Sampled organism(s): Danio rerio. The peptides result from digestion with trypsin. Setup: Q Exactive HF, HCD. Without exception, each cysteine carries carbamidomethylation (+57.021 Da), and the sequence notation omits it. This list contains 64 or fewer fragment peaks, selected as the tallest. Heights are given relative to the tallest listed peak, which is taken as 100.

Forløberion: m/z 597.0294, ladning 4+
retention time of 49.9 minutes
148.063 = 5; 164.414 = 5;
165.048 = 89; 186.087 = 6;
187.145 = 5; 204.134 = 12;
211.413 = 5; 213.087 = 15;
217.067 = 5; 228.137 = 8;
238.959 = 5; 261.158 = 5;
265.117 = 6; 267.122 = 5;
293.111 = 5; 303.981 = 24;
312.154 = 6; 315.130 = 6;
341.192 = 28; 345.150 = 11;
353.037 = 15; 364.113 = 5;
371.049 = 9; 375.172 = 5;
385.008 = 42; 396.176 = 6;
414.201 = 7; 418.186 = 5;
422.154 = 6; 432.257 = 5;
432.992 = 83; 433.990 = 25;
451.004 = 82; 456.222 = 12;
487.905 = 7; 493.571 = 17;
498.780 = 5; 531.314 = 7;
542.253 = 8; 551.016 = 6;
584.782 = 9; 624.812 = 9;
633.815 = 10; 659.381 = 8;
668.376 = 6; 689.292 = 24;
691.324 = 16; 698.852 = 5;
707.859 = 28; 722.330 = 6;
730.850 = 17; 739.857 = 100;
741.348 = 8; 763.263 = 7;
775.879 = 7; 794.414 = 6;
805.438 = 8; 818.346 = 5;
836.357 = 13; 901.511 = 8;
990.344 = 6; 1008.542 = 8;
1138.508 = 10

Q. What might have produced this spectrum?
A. GGAEVQM(+15.99)FAPDVSQM(+15.99)HVIDHGK
Certainty: confident
Also possible: none

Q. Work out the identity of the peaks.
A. 204.134: y2 | 341.192: y3 | 456.222: y4 | 668.376: y6 | 805.438: y7 | 633.815: y11 2+ | 691.324: y12 2+ | 739.857: y13 2+ | 493.571: y13 3+ | 186.087: b3 | 315.130: b4 | 414.201: b5 | 542.253: b6 | 689.292: b7 | 836.357: b8 | 624.812: y11-H2O 2+ | 707.859: y13-CH4SO 2+ | 730.850: y13-H2O 2+ | 818.346: b8-H2O | 312.154: internal-PDV | 375.172: internal-VQM(+15.99)
Further peaks fit a co-eluting peptide: YEELQVTVGR, charge 2, m/z 597.31; its peaks: 293.111: b2 | 422.154: b3 | 432.257: y4 | 659.381: y6 | 901.511: y8